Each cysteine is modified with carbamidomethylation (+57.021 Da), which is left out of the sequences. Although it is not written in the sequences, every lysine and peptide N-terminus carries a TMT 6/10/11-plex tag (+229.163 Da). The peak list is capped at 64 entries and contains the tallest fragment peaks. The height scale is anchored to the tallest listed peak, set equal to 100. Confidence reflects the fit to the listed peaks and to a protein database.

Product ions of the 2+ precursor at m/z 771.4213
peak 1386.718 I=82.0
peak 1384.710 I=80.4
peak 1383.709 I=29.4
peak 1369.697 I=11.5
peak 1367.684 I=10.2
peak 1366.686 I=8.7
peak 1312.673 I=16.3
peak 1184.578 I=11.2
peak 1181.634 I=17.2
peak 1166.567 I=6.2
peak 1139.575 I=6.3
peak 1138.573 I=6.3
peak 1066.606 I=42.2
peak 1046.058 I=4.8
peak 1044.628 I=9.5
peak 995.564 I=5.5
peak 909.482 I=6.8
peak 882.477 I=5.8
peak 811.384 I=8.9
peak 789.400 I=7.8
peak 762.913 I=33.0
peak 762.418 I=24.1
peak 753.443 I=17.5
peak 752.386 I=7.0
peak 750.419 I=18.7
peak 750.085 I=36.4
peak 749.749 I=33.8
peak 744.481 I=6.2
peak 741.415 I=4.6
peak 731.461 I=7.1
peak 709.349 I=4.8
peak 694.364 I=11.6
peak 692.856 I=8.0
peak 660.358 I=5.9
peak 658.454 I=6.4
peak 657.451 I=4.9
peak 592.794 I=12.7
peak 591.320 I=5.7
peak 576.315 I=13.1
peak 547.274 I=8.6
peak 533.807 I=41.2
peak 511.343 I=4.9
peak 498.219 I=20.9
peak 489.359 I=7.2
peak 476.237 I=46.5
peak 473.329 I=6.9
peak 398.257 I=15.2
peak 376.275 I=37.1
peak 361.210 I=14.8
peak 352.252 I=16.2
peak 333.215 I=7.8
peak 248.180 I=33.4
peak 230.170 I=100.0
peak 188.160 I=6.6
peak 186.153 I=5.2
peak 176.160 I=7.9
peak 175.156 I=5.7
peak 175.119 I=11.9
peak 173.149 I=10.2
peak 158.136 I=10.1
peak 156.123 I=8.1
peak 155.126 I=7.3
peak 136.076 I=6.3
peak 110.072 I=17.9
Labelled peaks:
- 376.275: y1
- 489.359: y2
- 731.461: y4
- 882.477: y5
- 995.564: y6
- 1066.606: y7
- 533.807: y7(2+)
- 1181.634: y8
- 591.320: y8(2+)
- 361.210: b1
- 476.237: b2
- 547.274: b3
- 660.358: b4
- 811.384: b5
- 1166.567: b8
- 333.215: a1
- 1138.573: a8
- 762.418: precursor-H2O(2+)
- 762.913: precursor-NH3(2+)
- 230.170: whole tag
- 1139.575: a8+i
Putative peptide: MDALENQLK with a sodium ion in place of a proton (+21.982 Da) (unlocalised) (probable, 90%)
From protein: Tropomyosin (A4URH3)

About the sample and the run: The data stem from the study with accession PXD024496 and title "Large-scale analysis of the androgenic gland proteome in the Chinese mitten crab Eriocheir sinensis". The specimen is from Eriocheir sinensis. Conditions of this sample: material: androgenic gland. The enzyme used for digestion was trypsin. The mass spectrometer used was Q Exactive HF, with HCD as the fragmentation method.